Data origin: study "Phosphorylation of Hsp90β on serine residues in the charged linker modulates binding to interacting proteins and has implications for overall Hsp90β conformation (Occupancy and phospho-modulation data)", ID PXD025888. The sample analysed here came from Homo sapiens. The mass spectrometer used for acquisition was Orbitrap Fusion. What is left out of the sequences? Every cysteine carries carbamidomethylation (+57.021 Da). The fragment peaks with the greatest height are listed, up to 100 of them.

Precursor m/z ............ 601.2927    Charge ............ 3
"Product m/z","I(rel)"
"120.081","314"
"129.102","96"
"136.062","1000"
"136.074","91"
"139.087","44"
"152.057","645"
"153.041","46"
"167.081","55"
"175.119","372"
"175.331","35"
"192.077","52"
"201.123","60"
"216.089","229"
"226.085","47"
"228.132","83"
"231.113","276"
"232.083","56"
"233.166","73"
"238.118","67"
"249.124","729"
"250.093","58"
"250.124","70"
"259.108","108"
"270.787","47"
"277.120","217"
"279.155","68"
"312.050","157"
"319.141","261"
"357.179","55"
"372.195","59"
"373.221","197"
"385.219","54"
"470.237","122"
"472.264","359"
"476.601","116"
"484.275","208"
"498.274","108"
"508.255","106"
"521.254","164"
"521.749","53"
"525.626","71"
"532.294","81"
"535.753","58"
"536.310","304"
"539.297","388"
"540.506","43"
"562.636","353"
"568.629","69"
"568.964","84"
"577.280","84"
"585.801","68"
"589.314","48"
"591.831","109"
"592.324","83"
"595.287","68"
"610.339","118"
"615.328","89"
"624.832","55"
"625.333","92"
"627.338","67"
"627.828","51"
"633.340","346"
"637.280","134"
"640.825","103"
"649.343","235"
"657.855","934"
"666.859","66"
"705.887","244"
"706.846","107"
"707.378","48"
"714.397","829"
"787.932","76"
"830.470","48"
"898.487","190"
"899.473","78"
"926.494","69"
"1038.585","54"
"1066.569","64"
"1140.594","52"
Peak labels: 120.081 = immonium F, 175.119 = y1, 249.124 = a2, 250.124 = a2 iso1, 259.108 = b2-H2O, 277.120 = b2, 357.179 = internal LNE, 372.195 = b3-H2O, 472.264 = y8-H3PO4^2+, 508.255 = y4, 521.254 = y8^2+, 521.749 = y8^2+ iso1, 536.310 = y9-H3PO4^2+, 568.629 = p-H3PO4^3+, 568.964 = p-H3PO4^3+ iso1, 577.280 = y5-H3PO4, 595.287 = p-H2O^3+, 640.825 = y10-H2O^2+, 657.855 = y11-H3PO4^2+, 706.846 = y11^2+, 714.397 = y12-H3PO4^2+, 787.932 = y13-H3PO4^2+
Rank 1: EFLNEKPRLS(ph)FADR, 99%
Modifications: phosphorylation on S10
Elemental formula: C77H121N22O26P
Theoretical neutral mass: 1800.8560 Da
Error: +0.2 ppm
Matched intensity: 40%
Backbone bonds with an ion: 5 of 13
Protein: Protein kinase C theta type (PRKCQ, Q04759)
Residues: 667-680
Precursor neutral mass: 1800.856 Da